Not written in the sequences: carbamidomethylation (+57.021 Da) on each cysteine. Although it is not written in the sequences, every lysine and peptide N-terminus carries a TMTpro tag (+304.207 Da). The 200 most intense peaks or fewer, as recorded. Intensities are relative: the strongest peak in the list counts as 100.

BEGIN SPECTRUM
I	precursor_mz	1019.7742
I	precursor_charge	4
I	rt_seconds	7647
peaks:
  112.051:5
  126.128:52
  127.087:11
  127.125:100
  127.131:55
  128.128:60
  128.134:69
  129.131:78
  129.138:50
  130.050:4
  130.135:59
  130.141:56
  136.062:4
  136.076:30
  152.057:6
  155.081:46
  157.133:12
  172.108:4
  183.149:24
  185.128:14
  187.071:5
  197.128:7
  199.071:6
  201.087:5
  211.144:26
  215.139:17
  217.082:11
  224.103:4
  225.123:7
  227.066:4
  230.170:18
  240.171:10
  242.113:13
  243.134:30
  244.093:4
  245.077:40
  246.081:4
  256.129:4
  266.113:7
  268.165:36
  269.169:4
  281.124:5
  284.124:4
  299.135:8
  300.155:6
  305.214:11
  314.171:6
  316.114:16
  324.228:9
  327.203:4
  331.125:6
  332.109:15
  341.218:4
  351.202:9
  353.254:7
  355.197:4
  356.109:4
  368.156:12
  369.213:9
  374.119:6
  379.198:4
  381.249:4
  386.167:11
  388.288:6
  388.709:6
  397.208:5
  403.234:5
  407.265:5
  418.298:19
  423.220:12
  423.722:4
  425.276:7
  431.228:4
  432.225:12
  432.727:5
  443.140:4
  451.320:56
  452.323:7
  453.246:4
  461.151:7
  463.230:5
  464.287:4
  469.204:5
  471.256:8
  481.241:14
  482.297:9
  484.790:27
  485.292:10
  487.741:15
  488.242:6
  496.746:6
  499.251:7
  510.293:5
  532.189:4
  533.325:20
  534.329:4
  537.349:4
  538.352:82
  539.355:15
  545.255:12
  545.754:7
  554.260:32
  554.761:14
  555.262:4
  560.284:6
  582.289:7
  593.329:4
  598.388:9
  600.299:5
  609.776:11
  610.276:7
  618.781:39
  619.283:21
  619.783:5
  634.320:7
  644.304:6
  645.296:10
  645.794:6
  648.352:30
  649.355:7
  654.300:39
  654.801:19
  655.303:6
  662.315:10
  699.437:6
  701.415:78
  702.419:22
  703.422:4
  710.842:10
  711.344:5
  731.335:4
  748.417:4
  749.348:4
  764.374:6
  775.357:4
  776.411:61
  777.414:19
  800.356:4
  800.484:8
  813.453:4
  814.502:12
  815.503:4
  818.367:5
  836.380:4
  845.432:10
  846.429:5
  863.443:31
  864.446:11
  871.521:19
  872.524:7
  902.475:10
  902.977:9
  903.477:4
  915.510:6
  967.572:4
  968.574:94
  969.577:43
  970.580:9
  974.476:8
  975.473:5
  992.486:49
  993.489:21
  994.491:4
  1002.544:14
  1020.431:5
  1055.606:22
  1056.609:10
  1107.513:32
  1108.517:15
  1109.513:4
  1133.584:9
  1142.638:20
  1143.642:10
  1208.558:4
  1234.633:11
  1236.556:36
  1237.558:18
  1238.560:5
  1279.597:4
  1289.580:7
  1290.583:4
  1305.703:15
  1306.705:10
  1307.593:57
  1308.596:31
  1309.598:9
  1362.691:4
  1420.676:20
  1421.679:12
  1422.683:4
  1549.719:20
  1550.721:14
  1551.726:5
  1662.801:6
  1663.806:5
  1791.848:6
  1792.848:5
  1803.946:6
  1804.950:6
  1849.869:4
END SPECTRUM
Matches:
- LDDQSEDEALELEGPLITPGSGSIYSSPGLYSK, 99%
Elemental formula: C167[13C]14H285N37[15N]4O64 | Matched intensity: 78% | Cleavages seen: 23 of 32 | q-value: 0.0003 | Species: Homo sapiens
Ion assignments:
126.128 reporter
127.087 int GP-CO
127.125 reporter
127.131 reporter
128.128 reporter
128.134 reporter
129.131 reporter
129.138 reporter
130.135 reporter
130.141 reporter
136.076 Y immonium
155.081 int GP
157.133 int AL-CO
183.149 int PL-CO
185.128 int AL
187.071 int EG
197.128 int IT-H2O
199.071 int SE-H2O
201.087 int EA
211.144 int PL
215.139 int IT
217.082 int SE
224.103 int PGS-H2O
225.123 int LE-H2O
227.066 int ED-H2O
242.113 int PGS
243.134 int LE
244.093 int DQ
245.077 int ED
246.081 int ED M+1
256.129 int TPG
266.113 int EGP-H2O
268.165 int GPL
269.169 int GPL M+1
284.124 int EGP
299.135 int PGSG
300.155 int LEG
305.214 whole tag
314.171 int EAL
316.114 int DEA
324.228 int PLI
331.125 int DQS
332.109 int SED
355.197 int SPGL
356.109 int EDE-H2O
369.213 int ITPG
374.119 int EDE
381.249 int GPLI
386.167 int PGSGS
397.208 int LEGP
418.298 b1+
425.276 int PLIT
431.228 int PGLY
451.320 y1+
452.323 y1+ M+1
461.151 int SEDE
484.790 y6++
485.292 y6++ M+1
499.251 int PGSGSI
533.325 b2+
534.329 b2+ M+1
538.352 y2+
539.355 y2+ M+1
648.352 b3+
649.355 b3+ M+1
701.415 y3+
702.419 y3+ M+1
703.422 y3+ M+2
748.417 a4+
776.411 b4+
777.414 b4+ M+1
814.502 y4+
815.503 y4+ M+1
845.432 b5-H2O+
846.429 b5-H2O+ M+1
863.443 b5+
864.446 b5+ M+1
871.521 y5+
872.524 y5+ M+1
902.475 y15++
902.977 y15++ M+1
903.477 y15++ M+2
968.574 y6+
969.577 y6+ M+1
970.580 y6+ M+2
974.476 b6-H2O+
975.473 b6-H2O+ M+1
992.486 b6+
993.489 b6+ M+1
994.491 b6+ M+2
1055.606 y7+
1056.609 y7+ M+1
1107.513 b7+
1108.517 b7+ M+1
1109.513 b7+ M+2
1142.638 y8+
1143.642 y8+ M+1
1208.558 a8+
1236.556 b8+
1237.558 b8+ M+1
1238.560 b8+ M+2
1279.597 a9+
1289.580 b9-H2O+
1290.583 b9-H2O+ M+1
1305.703 y9+
1306.705 y9+ M+1
1307.593 b9+
1308.596 b9+ M+1
1309.598 b9+ M+2
1420.676 b10+
1421.679 b10+ M+1
1422.683 b10+ M+2
1549.719 b11+
1550.721 b11+ M+1
1551.726 b11+ M+2
1662.801 b12+
1663.806 b12+ M+1
1791.848 b13+
1792.848 b13+ M+1
1803.946 y15+
1804.950 y15+ M+1

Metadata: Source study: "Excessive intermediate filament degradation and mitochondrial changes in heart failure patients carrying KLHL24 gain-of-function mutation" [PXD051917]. The specimen is from Homo sapiens. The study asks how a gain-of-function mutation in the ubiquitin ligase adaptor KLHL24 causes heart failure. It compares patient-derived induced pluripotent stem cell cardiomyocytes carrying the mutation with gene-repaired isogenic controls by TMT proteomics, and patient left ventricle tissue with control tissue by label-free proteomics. Enzyme used for proteolysis: trypsin. Measured on Orbitrap Exploris 480 (HCD).